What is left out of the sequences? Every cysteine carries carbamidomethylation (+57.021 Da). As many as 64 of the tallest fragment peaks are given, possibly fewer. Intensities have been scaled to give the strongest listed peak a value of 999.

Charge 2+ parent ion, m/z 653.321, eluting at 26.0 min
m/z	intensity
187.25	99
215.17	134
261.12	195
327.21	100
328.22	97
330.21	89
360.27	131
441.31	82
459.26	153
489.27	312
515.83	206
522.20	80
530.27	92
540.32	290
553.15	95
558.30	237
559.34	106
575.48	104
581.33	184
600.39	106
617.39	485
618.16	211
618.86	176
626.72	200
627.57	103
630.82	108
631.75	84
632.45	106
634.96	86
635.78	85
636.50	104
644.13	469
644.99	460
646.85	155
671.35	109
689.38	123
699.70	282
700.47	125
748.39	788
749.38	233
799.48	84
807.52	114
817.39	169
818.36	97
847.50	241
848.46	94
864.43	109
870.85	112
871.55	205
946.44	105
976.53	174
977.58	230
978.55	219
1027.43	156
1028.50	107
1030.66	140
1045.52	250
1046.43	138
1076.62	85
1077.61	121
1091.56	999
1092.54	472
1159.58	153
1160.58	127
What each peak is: y9 (1091.56) | y6 (748.39) | y5 (617.39) | y9 13C (1092.54) | parent-H2O(2+) (644.13) | y4 (489.27) | b5-H2O (540.32) | b9 (1045.52) | y7 (847.50) | b5 (558.30) | y6 13C (749.38) | y2 (261.12) | y8 (976.53) | b7 (817.39) | b9-H2O (1027.43) | b4 (459.26) | b10 (1159.58) | b9 13C (1046.43) | b2 (215.17) | y3 (360.27) | b10 13C (1160.58) | b6 (689.38) | b6-H2O (671.35) | b5 13C (559.34) | b8 (946.44) | a2 (187.25) | b7 13C (818.36) | y7 13C (848.46) | a5 (530.27) | b3 (330.21) | b7-H2O (799.48) | b4-H2O (441.31)
Hits:
- TIDEVMQEVNK | 99%
PTMs: none
Calculated monoisotopic mass: 1304.6282 Da
Explained intensity: 61%
Precursor neutral mass: 1304.627 Da
Order taken from the database: T1-I2

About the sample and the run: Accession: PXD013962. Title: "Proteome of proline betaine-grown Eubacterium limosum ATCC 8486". This one is from Eubacterium limosum. Sample conditions: strain: ATCC 8486; material: cells; medium: defined medium with 50 mM proline betaine; treatment: growth substrate proline betaine. The enzyme used for digestion was trypsin. Acquisition was done on Orbitrap Fusion. Fragment masses are of low resolution, good to about 0.5 m/z.